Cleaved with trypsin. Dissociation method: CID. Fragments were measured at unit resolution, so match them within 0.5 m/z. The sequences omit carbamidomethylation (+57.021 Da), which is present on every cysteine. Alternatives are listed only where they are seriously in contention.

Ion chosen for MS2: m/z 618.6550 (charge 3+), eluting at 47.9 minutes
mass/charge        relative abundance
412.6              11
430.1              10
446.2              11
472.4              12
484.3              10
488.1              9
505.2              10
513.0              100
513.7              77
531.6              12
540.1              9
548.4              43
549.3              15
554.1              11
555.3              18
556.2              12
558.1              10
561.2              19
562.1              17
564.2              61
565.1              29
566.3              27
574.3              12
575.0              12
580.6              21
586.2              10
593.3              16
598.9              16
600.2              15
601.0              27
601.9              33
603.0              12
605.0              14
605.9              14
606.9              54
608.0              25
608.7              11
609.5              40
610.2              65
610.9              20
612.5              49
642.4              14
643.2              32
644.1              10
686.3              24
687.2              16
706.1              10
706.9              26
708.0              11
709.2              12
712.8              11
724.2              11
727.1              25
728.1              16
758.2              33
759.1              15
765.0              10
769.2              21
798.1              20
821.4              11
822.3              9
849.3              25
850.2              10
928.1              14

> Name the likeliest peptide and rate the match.
DPNRPFPSGQGDGVGLLK
Reliability: firm
Alternative assignments: none found

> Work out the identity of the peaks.
430.1 (y4); 472.4 (y10++); 564.2 (y12++); 586.2 (y6); 612.5 (parent-H2O+++); 686.3 (y14++); 709.2 (b6-H2O); 712.8 (b14++); 727.1 (b6); 758.2 (y8); 759.1 (y8 isotope); 821.4 (y16++)

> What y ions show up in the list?
y4, y6, y8, y10, y12, y14 and y16.

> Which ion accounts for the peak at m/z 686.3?
The identity of the m/z 686.3 peak is y14++: the last 14 residues (PFPSGQGDGVGLLK), charge 2+.